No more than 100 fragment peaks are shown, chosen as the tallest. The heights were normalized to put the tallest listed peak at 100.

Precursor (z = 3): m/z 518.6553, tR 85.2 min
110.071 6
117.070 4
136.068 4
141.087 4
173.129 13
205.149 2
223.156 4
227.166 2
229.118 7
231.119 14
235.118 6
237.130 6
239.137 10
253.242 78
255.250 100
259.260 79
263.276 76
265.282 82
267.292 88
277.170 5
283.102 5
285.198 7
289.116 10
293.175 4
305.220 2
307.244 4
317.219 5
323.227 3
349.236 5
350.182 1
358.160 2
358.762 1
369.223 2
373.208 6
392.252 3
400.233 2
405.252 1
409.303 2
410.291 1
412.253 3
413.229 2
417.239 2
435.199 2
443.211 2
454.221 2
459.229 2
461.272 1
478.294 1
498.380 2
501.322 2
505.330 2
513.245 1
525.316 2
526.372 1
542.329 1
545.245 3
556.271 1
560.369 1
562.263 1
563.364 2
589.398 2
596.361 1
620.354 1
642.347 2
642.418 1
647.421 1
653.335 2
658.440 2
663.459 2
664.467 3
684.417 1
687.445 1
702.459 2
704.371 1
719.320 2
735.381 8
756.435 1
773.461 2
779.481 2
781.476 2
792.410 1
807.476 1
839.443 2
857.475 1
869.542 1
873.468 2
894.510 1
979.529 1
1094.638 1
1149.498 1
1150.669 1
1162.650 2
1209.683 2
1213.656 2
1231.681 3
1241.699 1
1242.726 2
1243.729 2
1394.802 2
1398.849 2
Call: (tmtpro)-SLDDVIK(tmtpro)R
How sure: uncertain
Could also be: (tmtpro)-SIDDVIK(tmtpro)R (outside chance)
Matched peaks (first sequence):
* 410.29 = y4 2+
* 525.32 = y6 2+
* 392.25 = b1
* 505.33 = b2
* 620.35 = b3
* 735.38 = b4

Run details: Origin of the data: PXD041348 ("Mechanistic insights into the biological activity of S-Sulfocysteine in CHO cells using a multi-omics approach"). The biological material was derived from Cricetulus griseus. Experimental condition: run type: fraction series; strain: CHO-K1 GS; material: cells; extract: tryptic peptides, high pH reversed-phase fraction; fraction: fraction 3. Digestion of the proteins employed trypsin. Data were collected on timsTOF Pro.